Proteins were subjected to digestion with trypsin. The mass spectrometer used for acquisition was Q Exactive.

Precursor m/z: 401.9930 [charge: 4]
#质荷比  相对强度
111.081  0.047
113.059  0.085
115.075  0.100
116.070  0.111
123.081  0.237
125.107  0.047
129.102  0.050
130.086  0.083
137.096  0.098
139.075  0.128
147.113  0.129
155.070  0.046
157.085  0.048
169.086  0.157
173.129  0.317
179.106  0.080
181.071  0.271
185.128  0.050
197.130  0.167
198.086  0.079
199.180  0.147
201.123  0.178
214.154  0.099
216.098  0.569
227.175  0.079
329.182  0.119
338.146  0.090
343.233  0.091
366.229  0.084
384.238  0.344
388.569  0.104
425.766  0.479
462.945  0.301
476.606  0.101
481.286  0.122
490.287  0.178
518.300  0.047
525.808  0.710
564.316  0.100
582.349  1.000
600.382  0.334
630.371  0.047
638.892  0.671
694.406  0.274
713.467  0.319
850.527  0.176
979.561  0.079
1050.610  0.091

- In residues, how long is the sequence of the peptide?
  14 residues in total.

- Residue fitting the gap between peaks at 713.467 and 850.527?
  That is a gap of 137.060, so it matches histidine (H) (residue mass 137.059).

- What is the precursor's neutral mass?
  Neutral mass = 4 × (m/z − 1.00728) = 1603.943 Da.

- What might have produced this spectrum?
  - LSQILAEHLTRPVK (prob. 99%)

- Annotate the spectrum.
  y(1)-H2O+ = 129.102, y(1)-NH3+ = 130.086, y(1)+ = 147.113, a(2)+ = 173.129, int LA = 185.128, int PV = 197.130, int SQ-H2O = 198.086, int IL-CO = 199.180, b(2)+ = 201.123, int SQ = 216.098, int IL = 227.175, b(3)+ = 329.182, int AEH = 338.146, y(3)+ = 343.233, y(10)+++ = 388.569, y(7)++ = 425.766, y(8)-H2O++ = 481.286, y(8)++ = 490.287, y(9)++ = 525.808, y(10)++ = 582.349, y(5)+ = 600.382, y(11)-NH3++ = 630.371, y(11)++ = 638.892, y(12)-NH3++ = 694.406, y(6)+ = 713.467, y(7)+ = 850.527, y(8)+ = 979.561, y(9)+ = 1050.610

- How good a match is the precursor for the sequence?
  Calculated m/z: 401.9925; error: +1.2 ppm.